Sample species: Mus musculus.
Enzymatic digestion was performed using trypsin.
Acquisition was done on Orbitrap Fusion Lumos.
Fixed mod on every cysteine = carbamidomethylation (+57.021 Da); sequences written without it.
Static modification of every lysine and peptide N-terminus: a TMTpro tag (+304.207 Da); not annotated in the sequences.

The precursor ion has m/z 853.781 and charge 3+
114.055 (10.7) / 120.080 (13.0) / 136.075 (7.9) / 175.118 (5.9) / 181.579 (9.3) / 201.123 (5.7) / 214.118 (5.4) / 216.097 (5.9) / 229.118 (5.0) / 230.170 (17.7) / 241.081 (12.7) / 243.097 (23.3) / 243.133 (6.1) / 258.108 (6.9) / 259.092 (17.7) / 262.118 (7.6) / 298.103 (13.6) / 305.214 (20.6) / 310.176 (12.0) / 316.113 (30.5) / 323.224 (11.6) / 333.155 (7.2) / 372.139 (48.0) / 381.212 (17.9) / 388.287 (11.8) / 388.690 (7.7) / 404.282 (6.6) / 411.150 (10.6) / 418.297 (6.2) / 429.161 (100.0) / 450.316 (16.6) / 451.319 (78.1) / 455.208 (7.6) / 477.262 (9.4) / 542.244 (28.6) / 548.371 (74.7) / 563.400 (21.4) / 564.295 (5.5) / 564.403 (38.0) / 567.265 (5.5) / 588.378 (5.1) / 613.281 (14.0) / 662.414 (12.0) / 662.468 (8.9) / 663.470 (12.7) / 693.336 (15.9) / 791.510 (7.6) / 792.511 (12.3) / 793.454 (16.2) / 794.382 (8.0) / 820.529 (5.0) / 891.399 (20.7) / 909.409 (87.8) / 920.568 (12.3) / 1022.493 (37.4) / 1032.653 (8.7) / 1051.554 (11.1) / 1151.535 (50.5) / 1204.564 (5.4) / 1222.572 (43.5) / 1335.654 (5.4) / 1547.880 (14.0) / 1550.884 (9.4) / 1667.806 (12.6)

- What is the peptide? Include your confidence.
  GDSETDLEALFNAVMNPK, near certain

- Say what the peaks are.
  120.080 imm. F, 201.123 internal-DL-CO, 229.118 internal-DL, 243.133 internal-LE, 262.118 internal-FN, 305.214 cleaved tag, 333.155 internal-FNA, 451.319 y1, 477.262 b2, 548.371 y2, 564.295 b3, 662.414 y3, 693.336 b4, 793.454 y4, 794.382 b5, 891.399 b6-H2O, 909.409 b6, 1022.493 b7, 1151.535 b8, 1204.564 b9-H2O, 1222.572 b9, 1335.654 b10, 1667.806 b13